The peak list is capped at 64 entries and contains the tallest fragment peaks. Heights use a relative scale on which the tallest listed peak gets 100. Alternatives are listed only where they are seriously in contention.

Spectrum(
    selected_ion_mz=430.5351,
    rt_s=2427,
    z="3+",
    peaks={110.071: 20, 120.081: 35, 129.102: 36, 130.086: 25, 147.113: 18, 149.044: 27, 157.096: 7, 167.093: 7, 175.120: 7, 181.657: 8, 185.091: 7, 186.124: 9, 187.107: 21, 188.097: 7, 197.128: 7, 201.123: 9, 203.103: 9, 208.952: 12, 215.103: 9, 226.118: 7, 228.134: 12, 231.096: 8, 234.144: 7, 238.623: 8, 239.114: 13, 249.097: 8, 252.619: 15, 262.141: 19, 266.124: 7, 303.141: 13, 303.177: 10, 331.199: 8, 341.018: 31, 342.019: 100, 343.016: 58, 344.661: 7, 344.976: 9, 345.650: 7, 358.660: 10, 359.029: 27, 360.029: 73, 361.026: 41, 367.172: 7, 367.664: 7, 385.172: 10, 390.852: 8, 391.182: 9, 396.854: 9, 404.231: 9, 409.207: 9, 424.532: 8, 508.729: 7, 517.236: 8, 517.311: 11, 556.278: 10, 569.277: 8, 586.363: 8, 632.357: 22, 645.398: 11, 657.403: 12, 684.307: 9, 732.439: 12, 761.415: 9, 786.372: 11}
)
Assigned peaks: 147.113 [y1 +K] | 262.141 [y2 +D] | 409.207 [y3 +F] | 556.278 [y4 +F] | 786.372 [y6 +TE] | 396.854 [y9^3 +HQH] | 239.114 [b2 +TH] | 367.172 [b3 +Q] | 252.619 [b4^2 +H] | 303.141 [b5^2 +T] | 367.664 [b6^2 +E] | 129.102 [y1-H2O] | 130.086 [y1-NH3] | 385.172 [y6-NH3^2] | 517.236 [y8-H2O^2] | 358.660 [b6-H2O^2] | 424.532 [prec-H2O^3] | 110.071 [imm. H] | 120.081 [imm. F]
Possible sequences:
* THQHTEFFDK [0.99]
Mods: none; Theoretical neutral mass: 1288.5836 Da; Error: -0.1 ppm; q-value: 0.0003; Measured neutral mass: 1288.583 Da

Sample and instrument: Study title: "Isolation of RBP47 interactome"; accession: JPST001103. Sampled organism(s): Arabidopsis thaliana. The study asks whether the stress granule protein TSN acts as a scaffold for stress granule composition in Arabidopsis. GFP-RBP47 protein complexes were immunoprecipitated from leaves of wild-type and tsn1 tsn2 double knockout plants under normal (23°C) or heat stress (39°C, 60 min) conditions. Free-GFP plants were the control, with two biological replicates. The sample: material: leaf; extract: anti-GFP immunoprecipitate, on-bead tryptic digest. The enzyme used for digestion was trypsin. Note that the instrument was LTQ Orbitrap.